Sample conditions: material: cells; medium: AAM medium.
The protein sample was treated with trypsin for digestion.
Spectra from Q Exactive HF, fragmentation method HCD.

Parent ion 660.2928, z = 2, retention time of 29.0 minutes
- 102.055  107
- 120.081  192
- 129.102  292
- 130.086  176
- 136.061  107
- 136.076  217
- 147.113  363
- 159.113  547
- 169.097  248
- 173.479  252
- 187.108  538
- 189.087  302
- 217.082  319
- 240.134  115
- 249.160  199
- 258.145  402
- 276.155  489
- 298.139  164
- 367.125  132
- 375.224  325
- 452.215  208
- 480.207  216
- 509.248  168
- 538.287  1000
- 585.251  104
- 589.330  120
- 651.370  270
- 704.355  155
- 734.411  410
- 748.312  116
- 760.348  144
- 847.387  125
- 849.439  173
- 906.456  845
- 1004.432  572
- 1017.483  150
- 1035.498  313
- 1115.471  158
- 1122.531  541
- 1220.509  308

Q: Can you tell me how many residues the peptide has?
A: 11 residues.

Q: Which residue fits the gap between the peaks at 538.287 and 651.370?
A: The observed gap, 113.083, agrees with the residue mass of leucine or isoleucine (L/I), 113.084.

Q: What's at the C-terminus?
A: Lysine [K].

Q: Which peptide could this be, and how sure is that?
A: VSEGDT(+79.97)IYVEK [secure]

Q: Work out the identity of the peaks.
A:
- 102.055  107 immonium E
- 120.081  192 n/a
- 129.102  292 y1-H2O
- 130.086  176 y1-NH3
- 136.061  107 n/a
- 136.076  217 immonium Y
- 147.113  363 y1
- 159.113  547 a2
- 169.097  248 b2-H2O
- 173.479  252 n/a
- 187.108  538 b2
- 189.087  302 SE-CO internal
- 217.082  319 SE internal
- 240.134  115 n/a
- 249.160  199 n/a
- 258.145  402 y2-H2O
- 276.155  489 y2
- 298.139  164 b3-H2O
- 367.125  132 n/a
- 375.224  325 y3
- 452.215  208 n/a
- 480.207  216 n/a
- 509.248  168 n/a
- 538.287  1000 y4
- 585.251  104 n/a
- 589.330  120 n/a
- 651.370  270 y5
- 704.355  155 n/a
- 734.411  410 y6-H3PO4
- 748.312  116 n/a
- 760.348  144 n/a
- 847.387  125 b8-H3PO4
- 849.439  173 y7-H3PO4
- 906.456  845 y8-H3PO4
- 1004.432  572 y8
- 1017.483  150 n/a
- 1035.498  313 y9-H3PO4
- 1115.471  158 y9-H2O
- 1122.531  541 y10-H3PO4
- 1220.509  308 y10

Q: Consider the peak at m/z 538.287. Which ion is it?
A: The ion at m/z 538.287 is y4, corresponding to the last 4 residues (YVEK), charge 1+.

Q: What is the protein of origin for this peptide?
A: Large ribosomal subunit protein bL21 (rplU, T0BY32), residues 14 to 24.

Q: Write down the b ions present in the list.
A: b2.

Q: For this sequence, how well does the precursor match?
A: Theoretical m/z 660.2920; mass error +1.3 ppm.